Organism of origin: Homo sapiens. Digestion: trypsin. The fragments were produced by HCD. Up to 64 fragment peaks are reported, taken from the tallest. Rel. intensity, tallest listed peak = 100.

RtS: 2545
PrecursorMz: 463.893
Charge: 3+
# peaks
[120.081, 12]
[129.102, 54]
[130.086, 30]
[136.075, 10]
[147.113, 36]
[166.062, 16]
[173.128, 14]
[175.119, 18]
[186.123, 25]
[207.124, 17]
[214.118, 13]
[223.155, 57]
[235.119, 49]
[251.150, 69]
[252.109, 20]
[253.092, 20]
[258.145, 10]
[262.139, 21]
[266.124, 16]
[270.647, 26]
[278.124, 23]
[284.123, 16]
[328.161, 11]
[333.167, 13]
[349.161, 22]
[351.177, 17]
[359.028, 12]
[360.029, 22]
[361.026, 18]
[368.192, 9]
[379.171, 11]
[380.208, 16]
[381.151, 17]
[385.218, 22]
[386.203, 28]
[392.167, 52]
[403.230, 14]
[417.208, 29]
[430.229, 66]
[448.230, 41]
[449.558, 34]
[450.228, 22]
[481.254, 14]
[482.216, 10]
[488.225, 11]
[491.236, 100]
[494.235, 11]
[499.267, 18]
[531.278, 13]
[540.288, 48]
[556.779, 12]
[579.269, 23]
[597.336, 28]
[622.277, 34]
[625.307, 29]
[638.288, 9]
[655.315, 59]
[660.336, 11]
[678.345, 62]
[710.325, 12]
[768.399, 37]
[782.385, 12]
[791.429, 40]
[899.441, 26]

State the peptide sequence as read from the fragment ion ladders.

The neutral mass of the precursor (m/z 463.893, 3+) is 1388.657 Da.

Take water plus a proton (19.018) as the start and read the y series from the C-terminus:
y1 147.113: +128.095 = K
y3 403.230: +256.117 = a gap consistent with Q + Q
y4 540.288: +137.058 = H
y5 655.315: +115.027 = D
y6 768.399: +113.084 = L/I
y7 899.441: +131.042 = M
Step from the final y ion to the whole peptide (MH+): 490.22 = a gap, left open

The b-ion series, read from the N-terminus, with a start of 1.007 (one proton):
b2 278.124: +277.117 = tentatively N + Y, order unknown
b3 392.167: +114.043 = N
b4 491.236: +99.069 = V
b5 622.277: +131.041 = M

Partial sequence: <gap 277.117>NVMLDH<gap 256.117>K. Read L as L or I.

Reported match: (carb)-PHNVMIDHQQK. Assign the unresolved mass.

277.117 = (carb)-PH (calculated 277.117)
256.117 = QQ (calculated 256.117)
Whole peptide: calculated 1388.662 Da, measured 1388.657.

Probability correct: 99%
Interpreted peaks: y(1)-H2O at 129.102, y(1)-NH3 at 130.086, y(1) at 147.113, y(2)-NH3 at 258.145, y(4) 2+ at 270.647, b(2) at 278.124, y(5) 2+ at 328.161, internal HNV at 351.177, internal DHQ at 381.151, y(3)-H2O at 385.218, y(3)-NH3 at 386.203, b(3) at 392.167, y(3) at 403.230, y(10) 3+ at 417.208, y(7) 2+ at 450.228, internal HNVM at 482.216, b(4) at 491.236, internal IDHQ at 494.235, y(4) at 540.288, y(9) 2+ at 556.779, b(5) at 622.277, y(10) 2+ at 625.307, y(5)-NH3 at 638.288, y(5) at 655.315, y(6) at 768.399, y(7) at 899.441
Probable co-eluting peptide: HLFTPADK, charge 2, m/z 464.75; its peaks: b(2) at 251.150, y(2) at 262.139, y(4) at 430.229, b(4) at 499.267, y(5) at 531.278, y(6) at 678.345, b(7) at 782.385, y(7) at 791.429